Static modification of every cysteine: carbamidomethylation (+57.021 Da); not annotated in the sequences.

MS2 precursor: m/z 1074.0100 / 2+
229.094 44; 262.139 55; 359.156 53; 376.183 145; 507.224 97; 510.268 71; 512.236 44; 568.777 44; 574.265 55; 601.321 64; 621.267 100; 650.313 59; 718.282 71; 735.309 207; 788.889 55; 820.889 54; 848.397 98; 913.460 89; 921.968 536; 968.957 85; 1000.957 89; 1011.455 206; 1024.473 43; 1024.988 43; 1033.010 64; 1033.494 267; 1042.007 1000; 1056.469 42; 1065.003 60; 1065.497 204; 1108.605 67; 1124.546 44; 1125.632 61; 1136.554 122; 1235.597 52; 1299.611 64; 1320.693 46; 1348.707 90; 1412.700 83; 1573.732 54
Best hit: (+42.01)-M(+15.99)DIRPNHTIYINNMNDK (99%)
Calculated mass: 2145.9936 Da
Share of listed intensity explained: 81%
Bond coverage: 11 of 16
Protein's organism: Homo sapiens
Stretches of unproven order: M1-D2, I3-R4, P5-T8
Peak identities: 229.09: internal-NN; 262.14: y2; 359.16: y3-NH3; 376.18: y3; 507.22: y4; 510.27: b4-CH4SO; 512.24: b8(2+); 568.78: b9(2+); 574.27: b4; 621.27: y5; 650.31: b10(2+); 718.28: y6-NH3; 735.31: y6; 820.89: b13(2+); 848.40: y7; 913.46: y15-NH3(2+); 921.97: y15(2+); 1000.96: b16(2+); 1011.46: y8; 1042.01: p-CH4SO(2+); 1065.00: p-H2O(2+); 1065.50: p-NH3(2+); 1124.55: y9; 1136.55: b9; 1299.61: b10; 1348.71: b11-CH4SO; 1412.70: b11; 1573.73: y13

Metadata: The sample was prepared from Homo sapiens. Protease used: trypsin. Acquired with HCD fragmentation.